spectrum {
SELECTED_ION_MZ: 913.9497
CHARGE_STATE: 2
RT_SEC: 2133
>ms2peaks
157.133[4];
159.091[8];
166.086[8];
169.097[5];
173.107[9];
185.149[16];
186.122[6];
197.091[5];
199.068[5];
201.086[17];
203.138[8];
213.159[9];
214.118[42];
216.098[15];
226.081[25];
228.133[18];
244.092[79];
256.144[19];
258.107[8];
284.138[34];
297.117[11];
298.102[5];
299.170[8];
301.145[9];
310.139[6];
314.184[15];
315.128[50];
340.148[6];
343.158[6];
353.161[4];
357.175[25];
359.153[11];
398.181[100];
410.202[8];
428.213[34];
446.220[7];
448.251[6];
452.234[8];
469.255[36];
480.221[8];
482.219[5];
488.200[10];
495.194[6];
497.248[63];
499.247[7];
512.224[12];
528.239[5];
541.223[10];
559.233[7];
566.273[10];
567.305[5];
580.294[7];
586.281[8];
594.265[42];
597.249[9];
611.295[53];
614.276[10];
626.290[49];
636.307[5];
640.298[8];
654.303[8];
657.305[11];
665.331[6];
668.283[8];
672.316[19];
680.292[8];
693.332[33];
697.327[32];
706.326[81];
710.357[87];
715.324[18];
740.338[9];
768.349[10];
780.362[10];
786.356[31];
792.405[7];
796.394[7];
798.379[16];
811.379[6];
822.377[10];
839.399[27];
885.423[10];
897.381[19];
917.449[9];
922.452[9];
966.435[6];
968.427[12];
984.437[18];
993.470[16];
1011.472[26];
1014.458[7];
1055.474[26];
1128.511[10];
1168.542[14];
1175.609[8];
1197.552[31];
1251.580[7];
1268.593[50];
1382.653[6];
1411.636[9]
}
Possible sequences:
* VNPWNVEATGEALNEAL, probability 99%
Mass error: +0.1 ppm; Intensity explained: 52%; Bond coverage: 11 of 16; Source protein: Probable alpha,alpha-trehalose-phosphate synthase [UDP-forming] 7 (TPS7, Q9LMI0); Termini: one end was not made by the enzyme; Residues whose order the peaks leave open: V1-N2, P3-W4, G10-E11, N14-E15, A16-L17
Assigned peaks:
* 159.091 = immonium W
* 186.122 = a_2
* 197.091 = b_2-NH3
* 203.138 = y_2
* 214.118 = b_2
* 258.107 = internal GEA
* 297.117 = internal NEA-H2O
* 299.170 = internal ALN
* 315.128 = internal NEA
* 343.158 = internal NVE
* 357.175 = internal LNE
* 359.153 = internal EATG
* 398.181 = internal NPW
* 428.213 = y_4-H2O
* 446.220 = y_4
* 469.255 = a_4
* 480.221 = b_4-NH3
* 497.248 = b_4
* 512.224 = internal NPWN
* 594.265 = b_5-NH3
* 611.295 = b_5
* 626.290 = internal PWNVE
* 693.332 = b_6-NH3
* 697.327 = internal PWNVEA
* 710.357 = b_6
* 822.377 = b_7-NH3
* 839.399 = b_7
* 917.449 = y_9
* 993.470 = b_9-H2O
* 1011.472 = b_9
* 1197.552 = b_11
* 1268.593 = b_12

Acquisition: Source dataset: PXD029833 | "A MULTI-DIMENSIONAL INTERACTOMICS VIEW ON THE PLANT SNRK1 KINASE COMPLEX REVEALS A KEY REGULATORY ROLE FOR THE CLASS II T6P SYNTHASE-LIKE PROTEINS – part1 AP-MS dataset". The material is from Arabidopsis thaliana. Digestion: trypsin.